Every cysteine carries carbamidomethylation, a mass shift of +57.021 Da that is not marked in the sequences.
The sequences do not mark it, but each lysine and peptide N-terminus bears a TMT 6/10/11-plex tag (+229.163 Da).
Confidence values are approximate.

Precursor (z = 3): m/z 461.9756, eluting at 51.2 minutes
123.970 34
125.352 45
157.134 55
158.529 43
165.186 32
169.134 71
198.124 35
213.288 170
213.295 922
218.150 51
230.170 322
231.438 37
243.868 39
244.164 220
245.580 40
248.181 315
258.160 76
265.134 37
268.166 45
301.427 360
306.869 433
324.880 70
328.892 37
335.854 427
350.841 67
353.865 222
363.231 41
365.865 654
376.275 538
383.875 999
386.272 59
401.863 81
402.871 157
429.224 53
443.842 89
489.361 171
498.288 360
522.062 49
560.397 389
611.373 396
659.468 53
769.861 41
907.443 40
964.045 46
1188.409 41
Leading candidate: REIPVAIK (low, 50%); else RELPVAIK (low, 50%)
Precursor neutral mass: 1382.905 Da
Interpreted peaks (top candidate):
tag ion	230.170
b2++	258.160
int(PVA)	268.166
b4++	363.231
y1	376.275
b1	386.272
y2	489.361
b2-NH3	498.288
y3	560.397
b3-NH3	611.373
y4	659.468

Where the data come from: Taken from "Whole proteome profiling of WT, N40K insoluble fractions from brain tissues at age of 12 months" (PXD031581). The sample analysed here came from Mus musculus. Conditions of this sample: run type: fraction series; material: hippocampus; time: 12 months of age; extract: RIPA-insoluble fraction (8 M urea, 2% SDS); tmt mix: wild type and N40K transgenic; fraction: 15. Enzyme used for proteolysis: trypsin. Spectra from Q Exactive HF, fragmentation method HCD.